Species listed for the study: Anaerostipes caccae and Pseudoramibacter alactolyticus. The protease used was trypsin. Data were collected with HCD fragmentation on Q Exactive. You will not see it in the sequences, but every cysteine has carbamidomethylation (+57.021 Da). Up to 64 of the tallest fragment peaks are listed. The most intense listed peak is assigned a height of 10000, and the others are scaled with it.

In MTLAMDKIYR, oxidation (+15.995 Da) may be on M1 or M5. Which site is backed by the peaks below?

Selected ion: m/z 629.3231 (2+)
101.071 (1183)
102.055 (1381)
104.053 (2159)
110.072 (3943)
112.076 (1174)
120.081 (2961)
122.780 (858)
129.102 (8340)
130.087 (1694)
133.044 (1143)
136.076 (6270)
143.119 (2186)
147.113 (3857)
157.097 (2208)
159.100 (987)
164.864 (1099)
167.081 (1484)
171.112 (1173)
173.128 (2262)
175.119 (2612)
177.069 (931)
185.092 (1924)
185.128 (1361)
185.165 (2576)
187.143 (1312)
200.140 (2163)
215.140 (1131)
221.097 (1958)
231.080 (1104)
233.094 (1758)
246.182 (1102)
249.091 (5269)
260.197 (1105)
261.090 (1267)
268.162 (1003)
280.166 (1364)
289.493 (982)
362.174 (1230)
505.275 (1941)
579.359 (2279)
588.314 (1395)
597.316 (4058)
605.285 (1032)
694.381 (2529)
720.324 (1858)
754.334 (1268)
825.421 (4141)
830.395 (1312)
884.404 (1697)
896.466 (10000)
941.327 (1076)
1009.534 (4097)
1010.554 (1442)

The ions b2 at 249.091, y6 at 825.421 and y7 at 896.466 fit M1 and not M5. The modified site is M1, giving M(ox)TLAMDKIYR.

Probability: 0.99
Fragment assignments: immonium M 104.053; immonium Y 136.076; y1 175.119; b2-CH4SO 185.092; a2 221.097; b2-H2O 231.080; b2 249.091; b3 362.174; y8^2+ 505.275; y4 579.359; precursor-CH4SO^2+ 597.316; y5 694.381; y6 825.421; y7 896.466; y8 1009.534